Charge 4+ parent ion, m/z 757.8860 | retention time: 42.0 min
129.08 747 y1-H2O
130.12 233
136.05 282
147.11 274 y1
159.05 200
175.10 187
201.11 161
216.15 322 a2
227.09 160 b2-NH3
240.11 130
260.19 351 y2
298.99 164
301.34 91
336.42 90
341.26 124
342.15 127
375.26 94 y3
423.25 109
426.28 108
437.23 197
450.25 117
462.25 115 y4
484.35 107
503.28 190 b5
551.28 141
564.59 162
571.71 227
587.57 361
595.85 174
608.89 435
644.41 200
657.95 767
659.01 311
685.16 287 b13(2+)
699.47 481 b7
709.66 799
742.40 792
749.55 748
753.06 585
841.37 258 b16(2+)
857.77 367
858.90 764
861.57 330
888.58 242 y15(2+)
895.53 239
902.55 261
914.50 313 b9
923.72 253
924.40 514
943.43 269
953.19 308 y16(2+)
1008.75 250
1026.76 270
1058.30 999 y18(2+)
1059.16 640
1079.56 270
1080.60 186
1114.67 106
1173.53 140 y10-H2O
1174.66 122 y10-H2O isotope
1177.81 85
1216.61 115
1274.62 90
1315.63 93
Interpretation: SRGTTPVSKPLEDIEARPDM(+15.99)QLESDLK
Est. probability: 0.99
Other contenders: n/a
Mods: oxidation on M20
Molecular formula: C127H214N36O47S
Monoisotopic mass: 3027.5183 Da
Explained intensity: 29%
Backbone bonds with an ion: 11 of 26
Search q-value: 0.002
From protein: Supervillin (Svil, Q8K4L3)
Protein's organism: Mus musculus

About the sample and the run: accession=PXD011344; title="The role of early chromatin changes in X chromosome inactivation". Derived from Mus musculus. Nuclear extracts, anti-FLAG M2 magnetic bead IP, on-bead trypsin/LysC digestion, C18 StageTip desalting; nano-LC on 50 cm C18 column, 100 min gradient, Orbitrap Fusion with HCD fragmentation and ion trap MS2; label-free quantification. Sample details: strain: TX1072 female embryonic stem cell line or derived clone; material: embryonic stem cell nuclear extract; extract: anti-FLAG immunoprecipitation, on-bead digest. Cleavage enzyme: trypsin. For these measurements the instrument was Orbitrap Fusion and fragmentation was done by HCD. Fragments were measured at unit resolution, so match them within 0.5 m/z.